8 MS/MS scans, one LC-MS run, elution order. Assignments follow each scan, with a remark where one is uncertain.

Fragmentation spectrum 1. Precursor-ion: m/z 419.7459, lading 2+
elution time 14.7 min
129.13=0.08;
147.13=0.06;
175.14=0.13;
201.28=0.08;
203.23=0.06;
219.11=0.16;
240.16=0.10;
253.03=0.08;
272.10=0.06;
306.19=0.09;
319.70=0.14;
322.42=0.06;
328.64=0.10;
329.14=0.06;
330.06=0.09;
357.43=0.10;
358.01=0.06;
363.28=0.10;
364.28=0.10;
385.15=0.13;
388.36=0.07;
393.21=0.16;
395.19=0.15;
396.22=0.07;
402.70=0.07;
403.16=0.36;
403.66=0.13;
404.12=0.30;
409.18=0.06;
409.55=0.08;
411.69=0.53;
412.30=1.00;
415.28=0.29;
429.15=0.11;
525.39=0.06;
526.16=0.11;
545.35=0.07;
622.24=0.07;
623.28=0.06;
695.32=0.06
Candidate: not identified

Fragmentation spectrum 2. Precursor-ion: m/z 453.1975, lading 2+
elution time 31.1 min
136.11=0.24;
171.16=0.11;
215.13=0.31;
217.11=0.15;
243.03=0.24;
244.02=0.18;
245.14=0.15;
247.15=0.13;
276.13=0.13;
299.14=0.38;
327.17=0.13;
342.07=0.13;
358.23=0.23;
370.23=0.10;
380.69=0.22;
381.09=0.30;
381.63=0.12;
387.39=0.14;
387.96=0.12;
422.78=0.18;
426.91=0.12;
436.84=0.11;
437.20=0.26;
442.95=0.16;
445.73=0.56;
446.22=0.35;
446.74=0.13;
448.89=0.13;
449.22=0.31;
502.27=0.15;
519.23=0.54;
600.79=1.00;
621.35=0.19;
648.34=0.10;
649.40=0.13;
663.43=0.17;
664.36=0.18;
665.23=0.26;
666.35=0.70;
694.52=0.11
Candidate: no peptide assigned

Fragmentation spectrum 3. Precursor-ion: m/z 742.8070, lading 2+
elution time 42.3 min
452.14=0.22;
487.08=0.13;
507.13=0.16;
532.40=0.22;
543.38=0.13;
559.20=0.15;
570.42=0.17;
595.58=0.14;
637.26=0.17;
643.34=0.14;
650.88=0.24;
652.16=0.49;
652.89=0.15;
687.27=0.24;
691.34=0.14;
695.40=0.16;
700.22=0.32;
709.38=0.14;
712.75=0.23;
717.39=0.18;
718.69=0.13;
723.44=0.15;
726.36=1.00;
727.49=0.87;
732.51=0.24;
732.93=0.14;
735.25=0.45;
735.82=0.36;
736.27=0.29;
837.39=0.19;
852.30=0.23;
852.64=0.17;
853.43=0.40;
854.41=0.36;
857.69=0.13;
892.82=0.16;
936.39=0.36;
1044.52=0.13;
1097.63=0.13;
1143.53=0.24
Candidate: unidentified

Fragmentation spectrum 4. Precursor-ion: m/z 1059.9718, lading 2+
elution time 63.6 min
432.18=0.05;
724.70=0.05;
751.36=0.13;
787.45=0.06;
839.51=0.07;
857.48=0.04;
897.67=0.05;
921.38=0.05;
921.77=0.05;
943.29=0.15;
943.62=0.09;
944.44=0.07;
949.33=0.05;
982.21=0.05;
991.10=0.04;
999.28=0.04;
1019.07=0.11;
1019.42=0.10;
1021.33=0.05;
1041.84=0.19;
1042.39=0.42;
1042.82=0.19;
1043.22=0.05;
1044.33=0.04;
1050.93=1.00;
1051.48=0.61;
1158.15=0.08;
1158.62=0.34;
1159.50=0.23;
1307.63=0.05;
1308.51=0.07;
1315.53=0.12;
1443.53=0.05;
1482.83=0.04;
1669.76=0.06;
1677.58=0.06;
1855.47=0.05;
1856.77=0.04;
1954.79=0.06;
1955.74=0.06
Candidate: unidentified

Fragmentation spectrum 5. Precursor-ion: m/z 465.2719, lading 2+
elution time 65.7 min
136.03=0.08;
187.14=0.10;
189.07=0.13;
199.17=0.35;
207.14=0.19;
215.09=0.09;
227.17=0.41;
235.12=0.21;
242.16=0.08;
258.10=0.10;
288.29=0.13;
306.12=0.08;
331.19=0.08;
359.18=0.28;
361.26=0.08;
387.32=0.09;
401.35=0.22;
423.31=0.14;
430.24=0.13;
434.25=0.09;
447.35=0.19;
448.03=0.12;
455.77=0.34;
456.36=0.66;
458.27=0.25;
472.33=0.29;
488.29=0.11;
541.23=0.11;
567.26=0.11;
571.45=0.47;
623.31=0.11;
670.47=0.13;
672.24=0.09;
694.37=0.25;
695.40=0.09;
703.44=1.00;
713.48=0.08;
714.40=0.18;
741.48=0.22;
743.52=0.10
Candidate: DAATALVLR (0.90)
Ions assigned: 288.29 is y2 | 387.32 is y3 | 571.45 is y5 | 672.24 is y6 | 743.52 is y7 | 187.14 is b2 | 258.10 is b3 | 359.18 is b4 | 430.24 is b5 | 331.19 is a4 | 456.36 is precursor-H2O++

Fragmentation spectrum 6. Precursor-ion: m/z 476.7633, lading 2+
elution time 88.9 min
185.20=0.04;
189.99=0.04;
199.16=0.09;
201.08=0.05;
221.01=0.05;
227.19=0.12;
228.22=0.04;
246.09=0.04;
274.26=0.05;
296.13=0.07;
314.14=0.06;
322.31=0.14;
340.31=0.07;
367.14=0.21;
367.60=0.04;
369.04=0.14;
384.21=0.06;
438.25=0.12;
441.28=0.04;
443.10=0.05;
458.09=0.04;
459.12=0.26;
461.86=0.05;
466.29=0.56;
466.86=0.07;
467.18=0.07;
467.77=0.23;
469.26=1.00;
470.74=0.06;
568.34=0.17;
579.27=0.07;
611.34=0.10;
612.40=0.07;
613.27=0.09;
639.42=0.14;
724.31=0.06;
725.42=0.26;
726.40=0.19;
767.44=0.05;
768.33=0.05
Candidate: EAIAVFFR (0.90)
Ions assigned: 322.31 is y2 | 469.26 is y3 | 568.34 is y4 | 639.42 is y5 | 201.08 is b2 | 314.14 is b3 | 296.13 is b3-H2O | 367.14 is b4-H2O | 466.29 is b5-H2O | 613.27 is b6-H2O | 467.77 is precursor-H2O++

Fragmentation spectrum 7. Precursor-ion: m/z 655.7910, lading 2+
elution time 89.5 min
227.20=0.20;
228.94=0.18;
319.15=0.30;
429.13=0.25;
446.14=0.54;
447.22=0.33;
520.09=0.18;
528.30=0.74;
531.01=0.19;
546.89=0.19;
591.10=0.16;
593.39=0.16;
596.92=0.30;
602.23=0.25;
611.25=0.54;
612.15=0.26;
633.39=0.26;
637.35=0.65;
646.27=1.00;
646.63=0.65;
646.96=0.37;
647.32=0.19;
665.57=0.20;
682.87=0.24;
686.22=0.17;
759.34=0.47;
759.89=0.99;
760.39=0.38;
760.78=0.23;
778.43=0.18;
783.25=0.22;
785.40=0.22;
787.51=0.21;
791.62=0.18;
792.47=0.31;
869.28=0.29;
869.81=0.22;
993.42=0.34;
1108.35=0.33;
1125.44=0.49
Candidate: unknown

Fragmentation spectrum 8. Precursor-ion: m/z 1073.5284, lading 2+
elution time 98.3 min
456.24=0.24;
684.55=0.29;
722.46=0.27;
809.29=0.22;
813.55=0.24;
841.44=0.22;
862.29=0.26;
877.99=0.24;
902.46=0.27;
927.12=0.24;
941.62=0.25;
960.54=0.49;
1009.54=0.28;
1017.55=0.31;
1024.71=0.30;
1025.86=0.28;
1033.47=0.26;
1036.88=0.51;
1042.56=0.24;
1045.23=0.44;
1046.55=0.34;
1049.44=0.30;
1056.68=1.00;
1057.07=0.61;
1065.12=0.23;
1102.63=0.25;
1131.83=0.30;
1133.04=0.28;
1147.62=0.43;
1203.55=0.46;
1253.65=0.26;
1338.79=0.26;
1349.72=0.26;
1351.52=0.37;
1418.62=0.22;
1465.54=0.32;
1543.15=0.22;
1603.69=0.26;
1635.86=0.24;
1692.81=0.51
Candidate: unknown

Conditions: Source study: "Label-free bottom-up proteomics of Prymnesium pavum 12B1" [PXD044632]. Sample from Prymnesium parvum. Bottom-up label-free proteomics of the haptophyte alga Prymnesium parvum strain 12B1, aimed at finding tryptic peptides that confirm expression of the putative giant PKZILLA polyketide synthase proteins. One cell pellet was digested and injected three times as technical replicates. Sample details: strain: 12B1; material: lyophilized cell pellet; extract: tryptic peptides (urea/SDS lysate). Digestion: trypsin. Fragmentation: CID; instrument: Orbitrap Fusion. Fragment masses are of low resolution, good to about 0.5 m/z.